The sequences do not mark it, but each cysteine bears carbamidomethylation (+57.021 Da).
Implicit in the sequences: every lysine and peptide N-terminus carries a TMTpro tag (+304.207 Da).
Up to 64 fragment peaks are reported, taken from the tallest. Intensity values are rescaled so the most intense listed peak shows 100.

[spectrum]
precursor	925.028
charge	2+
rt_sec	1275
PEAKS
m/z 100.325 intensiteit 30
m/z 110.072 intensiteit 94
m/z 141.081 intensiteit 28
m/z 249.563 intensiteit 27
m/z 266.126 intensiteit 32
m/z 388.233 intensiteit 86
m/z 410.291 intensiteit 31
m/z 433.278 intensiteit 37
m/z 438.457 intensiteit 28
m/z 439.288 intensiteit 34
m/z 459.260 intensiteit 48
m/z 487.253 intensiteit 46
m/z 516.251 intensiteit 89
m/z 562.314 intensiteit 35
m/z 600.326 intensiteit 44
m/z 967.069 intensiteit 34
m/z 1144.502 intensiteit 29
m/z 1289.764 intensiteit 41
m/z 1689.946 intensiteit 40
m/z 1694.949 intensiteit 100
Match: QEPASKPDVNR
Estimated confidence: fairly high
Elemental formula: C67[13C]14H135N19[15N]4O25
Calculated monoisotopic mass: 1848.0351 Da
Intensity explained: 17%
Observed mass: 1848.041 Da
Fragment ions: 388.23: y3, 433.28: b1, 562.31: b2

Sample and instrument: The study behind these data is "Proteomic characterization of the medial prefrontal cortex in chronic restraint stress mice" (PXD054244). Source species: Mus musculus. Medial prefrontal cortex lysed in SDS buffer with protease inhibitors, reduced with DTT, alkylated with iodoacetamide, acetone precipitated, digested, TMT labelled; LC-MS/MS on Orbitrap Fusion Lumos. Sample conditions: material: medial prefrontal cortex. Peptides were generated by digestion with trypsin. Measurements were performed with Orbitrap Fusion Lumos as the instrument.